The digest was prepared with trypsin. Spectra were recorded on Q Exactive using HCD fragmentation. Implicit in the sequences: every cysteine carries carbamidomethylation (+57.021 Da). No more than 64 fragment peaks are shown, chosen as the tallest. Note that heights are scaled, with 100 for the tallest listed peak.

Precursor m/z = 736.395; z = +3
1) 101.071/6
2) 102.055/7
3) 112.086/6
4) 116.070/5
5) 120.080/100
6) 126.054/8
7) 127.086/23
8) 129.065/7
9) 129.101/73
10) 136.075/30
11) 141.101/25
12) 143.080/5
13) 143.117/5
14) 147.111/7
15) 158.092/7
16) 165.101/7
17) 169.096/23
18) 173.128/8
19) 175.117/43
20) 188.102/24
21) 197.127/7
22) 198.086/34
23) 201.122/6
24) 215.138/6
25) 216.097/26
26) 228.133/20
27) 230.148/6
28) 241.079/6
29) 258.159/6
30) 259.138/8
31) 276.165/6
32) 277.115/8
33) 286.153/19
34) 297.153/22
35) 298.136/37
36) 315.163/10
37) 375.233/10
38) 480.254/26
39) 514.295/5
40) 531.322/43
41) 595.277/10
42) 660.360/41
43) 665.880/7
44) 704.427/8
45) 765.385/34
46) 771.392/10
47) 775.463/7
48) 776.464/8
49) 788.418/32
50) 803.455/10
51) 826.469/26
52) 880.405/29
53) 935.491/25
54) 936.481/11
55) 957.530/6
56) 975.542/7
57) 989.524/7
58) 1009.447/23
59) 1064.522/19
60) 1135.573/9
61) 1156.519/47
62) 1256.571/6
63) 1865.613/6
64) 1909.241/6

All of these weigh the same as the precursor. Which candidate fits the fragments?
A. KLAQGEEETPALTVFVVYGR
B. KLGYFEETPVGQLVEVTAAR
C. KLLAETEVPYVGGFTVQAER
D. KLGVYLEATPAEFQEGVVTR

Select D (KLGVYLEATPAEFQEGVVTR).

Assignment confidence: high
Peak identities: y1 (175.117); y2 (276.165); y3 (375.233); y5 (531.322); y6 (660.360); y7 (788.418); y8 (935.491); y9 (1064.522); y10 (1135.573); b7 (803.455); b9 (975.542); y1-NH3 (158.092); y2-H2O (258.159); y2-NH3 (259.138); y5-NH3 (514.295); y7-NH3 (771.392); b3-H2O++ (141.101); b9-H2O (957.530); b14-H2O++ (765.385); a7 (775.463); PAE internal (298.136); Q immonium (101.071); E immonium (102.055); R-NH3 immonium (112.086); F immonium (120.080); Y immonium (136.075)